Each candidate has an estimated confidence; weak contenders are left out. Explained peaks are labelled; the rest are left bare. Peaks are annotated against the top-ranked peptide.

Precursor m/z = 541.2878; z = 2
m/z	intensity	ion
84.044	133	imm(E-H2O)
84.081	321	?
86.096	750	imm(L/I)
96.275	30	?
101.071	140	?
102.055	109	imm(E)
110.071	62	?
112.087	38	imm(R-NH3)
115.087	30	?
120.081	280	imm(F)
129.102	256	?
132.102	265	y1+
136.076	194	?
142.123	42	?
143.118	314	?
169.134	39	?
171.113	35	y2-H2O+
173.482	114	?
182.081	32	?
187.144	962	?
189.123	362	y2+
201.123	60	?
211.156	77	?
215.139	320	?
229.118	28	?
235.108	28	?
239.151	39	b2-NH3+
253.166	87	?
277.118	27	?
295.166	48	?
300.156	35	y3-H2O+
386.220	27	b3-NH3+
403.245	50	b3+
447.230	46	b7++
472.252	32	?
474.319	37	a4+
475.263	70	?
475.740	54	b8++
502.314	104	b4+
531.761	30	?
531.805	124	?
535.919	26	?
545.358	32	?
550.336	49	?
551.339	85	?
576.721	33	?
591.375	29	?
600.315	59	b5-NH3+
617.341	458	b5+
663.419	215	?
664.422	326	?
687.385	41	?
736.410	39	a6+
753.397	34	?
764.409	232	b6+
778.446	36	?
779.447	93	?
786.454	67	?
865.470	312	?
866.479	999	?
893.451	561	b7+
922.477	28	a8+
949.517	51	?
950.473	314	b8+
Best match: RVFVDFEGI
Est. probability: 0.99
Elemental formula: C51H76N12O14
Mass error: +0.6 ppm
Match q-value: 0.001
Protein match: Histone-lysine N-methyltransferase 2A (KMT2A, Q03164)
Position in protein: 1996-2004
Taxon: Homo sapiens
Observed mass: 1080.561 Da
Order taken from the database: R1-F3

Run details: The sample was obtained from Homo sapiens. Conditions of this sample: run type: fraction series; strain: SK-N-MC expressing HLA-A*02:01; material: cells; health: Ewing sarcoma; treatment: interferon gamma; dose: 100 IU/mL; time: 24 h; extract: HLA class I peptides (bb7.2 immunoprecipitation); fraction: 9. Enzyme: none (no digestion step). Recorded with HCD fragmentation (instrument: Orbitrap Fusion).